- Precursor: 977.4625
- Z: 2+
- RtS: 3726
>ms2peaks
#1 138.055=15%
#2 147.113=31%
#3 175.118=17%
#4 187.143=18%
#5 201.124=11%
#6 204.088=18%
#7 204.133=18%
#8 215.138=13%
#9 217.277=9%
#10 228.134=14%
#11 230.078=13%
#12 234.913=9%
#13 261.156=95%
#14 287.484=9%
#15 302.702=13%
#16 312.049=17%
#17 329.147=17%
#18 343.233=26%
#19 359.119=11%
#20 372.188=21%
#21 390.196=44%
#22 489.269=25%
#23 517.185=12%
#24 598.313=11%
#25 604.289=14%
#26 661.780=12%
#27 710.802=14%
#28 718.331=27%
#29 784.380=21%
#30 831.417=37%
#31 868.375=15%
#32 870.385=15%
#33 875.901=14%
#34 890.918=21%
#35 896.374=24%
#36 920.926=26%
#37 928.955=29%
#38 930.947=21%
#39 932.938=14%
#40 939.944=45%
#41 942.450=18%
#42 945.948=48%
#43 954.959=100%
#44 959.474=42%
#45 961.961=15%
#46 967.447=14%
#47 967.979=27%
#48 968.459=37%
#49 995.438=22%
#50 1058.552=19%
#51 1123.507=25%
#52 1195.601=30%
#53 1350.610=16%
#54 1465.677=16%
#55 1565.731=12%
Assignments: {"147.113": "y(1)", "204.133": "y(2)", "261.156": "y(3)", "390.196": "y(4)", "489.269": "y(5)", "604.289": "y(6)", "718.331": "y(7)", "831.417": "y(8)", "959.474": "y(9)", "1058.552": "y(10)", "1195.601": "y(11)", "598.313": "y(11)++", "784.380": "y(14)++", "870.385": "y(16)++", "920.926": "y(17)++", "215.138": "b(2)", "896.374": "b(8)", "995.438": "b(9)", "1123.507": "b(10)", "1350.610": "b(12)", "1465.677": "b(13)", "875.901": "b(16)++", "372.188": "y(4)-H2O", "942.450": "y(9)-NH3", "187.143": "a(2)", "868.375": "a(8)", "967.447": "a(9)", "968.459": "precursor-H2O++", "228.134": "int VQ", "230.078": "int DN", "329.147": "int NDV", "359.119": "int DNE"}
Candidate: ITGDNEEHVQLNDVEGGK - almost certain, 99%
Molecular formula: C80H128N24O33
Precursor mass error: +1.5 ppm
Intensity explained: 60%
Bond coverage: 14 of 17
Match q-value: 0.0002
Measured neutral mass: 1952.910 Da
Order taken from the database: G3-D4, N5-E7

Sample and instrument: The study's record names Caenorhabditis elegans and Homo sapiens. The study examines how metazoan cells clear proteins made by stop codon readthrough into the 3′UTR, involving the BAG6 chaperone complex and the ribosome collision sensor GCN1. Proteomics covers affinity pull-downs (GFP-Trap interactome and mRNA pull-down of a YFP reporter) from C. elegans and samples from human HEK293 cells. Enzyme: trypsin. The spectra come from Q Exactive HF, and fragmentation was by HCD.